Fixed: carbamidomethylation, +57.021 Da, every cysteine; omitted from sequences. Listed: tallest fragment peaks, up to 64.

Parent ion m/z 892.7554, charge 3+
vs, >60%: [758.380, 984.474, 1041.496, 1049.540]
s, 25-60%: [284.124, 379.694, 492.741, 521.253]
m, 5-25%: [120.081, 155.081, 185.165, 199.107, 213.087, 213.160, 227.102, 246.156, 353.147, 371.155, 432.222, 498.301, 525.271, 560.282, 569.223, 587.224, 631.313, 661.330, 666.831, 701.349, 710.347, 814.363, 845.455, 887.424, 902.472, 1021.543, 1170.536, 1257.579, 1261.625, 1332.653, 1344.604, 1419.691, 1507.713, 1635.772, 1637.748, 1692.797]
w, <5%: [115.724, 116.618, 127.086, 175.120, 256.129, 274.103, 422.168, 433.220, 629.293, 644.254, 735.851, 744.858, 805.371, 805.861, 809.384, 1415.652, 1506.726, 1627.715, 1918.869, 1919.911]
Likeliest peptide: IVERPYSGFPDASSEGPEPTQGEAR
Posterior probability: 0.99
Alternative assignments: nothing close
Modifications: none | Formula: C115H174N32O42 | Mass error: -0.7 ppm | Backbone bonds with an ion: 18 of 24 | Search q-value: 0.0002 | Precursor neutral mass: 2675.244 Da | Specificity: one end was not made by the enzyme
Peak assignments:
| m/z | ion |
|---|---|
| 120.08 | immonium F |
| 127.09 | int GP-CO |
| 155.08 | int GP |
| 175.12 | y1 |
| 185.17 | a2 |
| 199.11 | int PT |
| 213.09 | int PD |
| 213.16 | b2 |
| 227.10 | int PE |
| 246.16 | y2 |
| 274.10 | int DAS |
| 284.12 | int PDA |
| 371.16 | int PDAS |
| 379.69 | y7^2 |
| 432.22 | y4 |
| 492.74 | y9^2 |
| 498.30 | b4 |
| 521.25 | y10^2 |
| 525.27 | b9^2 |
| 560.28 | y5 |
| 629.29 | y12^2 |
| 631.31 | b11^2 |
| 661.33 | y6 |
| 666.83 | b12^2 |
| 701.35 | b13-H2O^2 |
| 710.35 | b13^2 |
| 744.86 | b14-H2O^2 |
| 758.38 | y7 |
| 805.37 | y16-H2O^2 |
| 805.86 | y16-NH3^2 |
| 809.38 | b15-H2O^2 |
| 814.36 | y16^2 |
| 845.46 | b7 |
| 887.42 | y8 |
| 902.47 | b8 |
| 984.47 | y9 |
| 1021.54 | a9 |
| 1041.50 | y10 |
| 1049.54 | b9 |
| 1170.54 | y11 |
| 1257.58 | y12 |
| 1261.63 | b11 |
| 1332.65 | b12 |
| 1344.60 | y13 |
| 1415.65 | y14 |
| 1419.69 | b13 |
| 1506.73 | b14 |
| 1627.72 | y16 |
| 1635.77 | b15 |
| 1692.80 | b16 |
| 1918.87 | b18 |

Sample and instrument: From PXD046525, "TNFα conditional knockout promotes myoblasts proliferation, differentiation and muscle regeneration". The sample derives from Mus musculus. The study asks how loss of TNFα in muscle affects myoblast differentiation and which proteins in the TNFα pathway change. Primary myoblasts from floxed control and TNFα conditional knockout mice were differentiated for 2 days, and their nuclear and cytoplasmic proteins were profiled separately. Experimental condition: material: primary myoblasts; genotype: floxed control (Tnf flox); time: 2 days differentiation; extract: cytoplasmic protein fraction. Proteolysis was carried out with trypsin. The spectra come from Orbitrap Exploris 480, and fragmentation was by HCD.